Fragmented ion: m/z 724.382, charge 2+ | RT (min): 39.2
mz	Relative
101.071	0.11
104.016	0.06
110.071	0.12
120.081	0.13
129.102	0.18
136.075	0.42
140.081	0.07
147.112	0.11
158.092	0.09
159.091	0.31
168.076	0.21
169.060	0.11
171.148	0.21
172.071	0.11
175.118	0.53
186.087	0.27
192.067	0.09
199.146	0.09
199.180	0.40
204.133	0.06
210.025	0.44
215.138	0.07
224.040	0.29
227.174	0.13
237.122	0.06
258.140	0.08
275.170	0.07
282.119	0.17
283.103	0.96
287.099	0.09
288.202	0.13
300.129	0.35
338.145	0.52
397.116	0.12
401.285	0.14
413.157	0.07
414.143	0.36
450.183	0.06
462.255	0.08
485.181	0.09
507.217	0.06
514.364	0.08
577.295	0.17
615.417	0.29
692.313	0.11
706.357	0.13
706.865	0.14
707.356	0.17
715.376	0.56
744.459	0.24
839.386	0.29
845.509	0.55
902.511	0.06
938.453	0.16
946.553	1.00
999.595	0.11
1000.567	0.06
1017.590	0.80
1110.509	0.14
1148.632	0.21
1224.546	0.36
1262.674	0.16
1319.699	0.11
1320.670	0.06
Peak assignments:
175.12 y1+
288.20 y2+
401.29 y3+
615.42 y5+
744.46 y6+
845.51 y7+
946.55 y8+
1017.59 y9+
1148.63 y10+
1262.67 y11+
1319.70 y12+
186.09 b2+
300.13 b3+
1000.57 y9-NH3+
168.08 b2-H2O+
169.06 b2-NH3+
282.12 b3-H2O+
283.10 b3-NH3+
413.16 b4-H2O+
414.14 b4-NH3+
485.18 b5-NH3+
101.07 a1+
158.09 a2+
715.38 prec-H2O++
172.07 int GN
199.18 int LL-CO
215.14 int TL
227.17 int LL
Peptide call: QGNMATTETLLIR
Reliability: confident, 99%
Other contenders: -
Share of listed intensity explained: 59%
Backbone bonds with an ion: 11 of 12
Order not shown by the fragments: T9-L10

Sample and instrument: Proteins were proteolysed with trypsin. Data were collected on Q Exactive HF.